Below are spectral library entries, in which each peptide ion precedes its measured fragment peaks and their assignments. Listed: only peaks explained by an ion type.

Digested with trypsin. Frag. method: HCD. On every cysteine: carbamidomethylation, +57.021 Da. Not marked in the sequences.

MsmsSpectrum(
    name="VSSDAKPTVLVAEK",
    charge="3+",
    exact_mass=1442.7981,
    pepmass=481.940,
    peaks=[(102.055, 118, "imm. E"), (129.102, 1000, "y1-H2O"), (130.086, 150, "y1-NH3"), (147.113, 191, "y1"), (159.113, 164, "a2"), (187.108, 80, "b2"), (258.144, 88, "y2-H2O"), (272.087, 75, "internal SSD-H2O"), (276.155, 56, "y2"), (280.166, 63, "internal PTV-H2O"), (290.098, 105, "internal SSD"), (298.176, 90, "internal PTV"), (347.192, 95, "y3"), (383.265, 43, "internal VLVA"), (411.260, 116, "internal PTVL"), (446.261, 68, "y4"), (510.329, 40, "internal PTVLV"), (559.346, 42, "y5"), (856.513, 155, "y8")]
)
Probability correct: 0.99